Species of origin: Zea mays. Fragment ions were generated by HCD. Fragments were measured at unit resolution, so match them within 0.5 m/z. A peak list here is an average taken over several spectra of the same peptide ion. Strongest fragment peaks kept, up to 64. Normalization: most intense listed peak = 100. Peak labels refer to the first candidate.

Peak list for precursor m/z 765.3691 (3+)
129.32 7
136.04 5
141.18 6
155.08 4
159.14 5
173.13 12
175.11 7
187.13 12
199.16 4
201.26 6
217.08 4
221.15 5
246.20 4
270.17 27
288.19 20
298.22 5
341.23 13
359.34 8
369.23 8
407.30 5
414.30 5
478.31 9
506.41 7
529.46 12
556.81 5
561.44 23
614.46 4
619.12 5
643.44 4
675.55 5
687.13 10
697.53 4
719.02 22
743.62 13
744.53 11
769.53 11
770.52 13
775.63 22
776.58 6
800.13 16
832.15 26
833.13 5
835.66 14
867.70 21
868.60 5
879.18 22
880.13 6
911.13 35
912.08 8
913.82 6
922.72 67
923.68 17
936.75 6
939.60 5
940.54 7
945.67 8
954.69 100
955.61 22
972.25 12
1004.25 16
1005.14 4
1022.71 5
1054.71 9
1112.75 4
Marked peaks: {"175.11": "y1 +R", "478.31": "y3 +M[Oxidation]R", "922.72": "y7", "619.12": "y10++ +DAQ", "675.55": "y11++ +I", "719.02": "y12++ +S", "775.63": "y13++ +L", "832.15": "y14++ +L", "867.70": "y15++ +A", "911.13": "y16++ +S", "954.69": "y17++ +S", "1004.25": "y18++ +V", "1054.71": "y19++ +T", "187.13": "b2 +AD", "288.19": "b3 +T", "561.44": "b6 +VSS", "945.67": "b10", "687.13": "b14++", "270.17": "b3-H2O", "369.23": "b4-H2O", "159.14": "a2", "359.34": "a4", "923.68": "y7 M+1"}
Candidates, best first:
1. ADTVSSALLSIDAQEAEDM[Oxidation]RR (prob. 99%)
PTMs: oxidation on M19
Elemental formula: C92H156N28O38S
Theoretical neutral mass: 2293.0856 Da
Matched intensity: 60%